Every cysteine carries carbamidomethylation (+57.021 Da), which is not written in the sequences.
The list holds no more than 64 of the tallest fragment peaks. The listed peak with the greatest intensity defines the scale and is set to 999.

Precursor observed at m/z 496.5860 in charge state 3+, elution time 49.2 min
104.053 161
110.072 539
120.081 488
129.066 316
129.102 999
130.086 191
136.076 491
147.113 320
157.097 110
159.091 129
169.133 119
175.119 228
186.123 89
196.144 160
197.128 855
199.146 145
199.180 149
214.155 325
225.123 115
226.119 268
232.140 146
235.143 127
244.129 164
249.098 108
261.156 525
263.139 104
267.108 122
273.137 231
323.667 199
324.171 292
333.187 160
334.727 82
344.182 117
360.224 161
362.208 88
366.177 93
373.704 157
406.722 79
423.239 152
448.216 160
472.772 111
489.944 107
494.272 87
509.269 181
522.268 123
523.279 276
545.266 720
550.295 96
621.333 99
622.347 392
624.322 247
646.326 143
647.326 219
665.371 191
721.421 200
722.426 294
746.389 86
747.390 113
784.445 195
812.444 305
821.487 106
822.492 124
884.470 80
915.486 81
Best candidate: (+26)-LSNRPAFMPSEGR [more likely than not]
Neutral mass: 1486.736 Da
Marked peaks:
- imm M, 104.053
- imm F, 120.081
- y1, 175.119
- a2, 199.146
- y2, 232.140
- y5^2, 273.137
- b6^2, 333.187
- b7^2, 406.722
- y4, 448.216
- y5, 545.266
- b6, 665.371
- a7, 784.445
- b7, 812.444

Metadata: The sample is from Mus musculus. Conditions of this sample: strain: C57BL/6; material: jejunum enterocytes. Peptides were generated by digestion with trypsin. Fragmentation = HCD.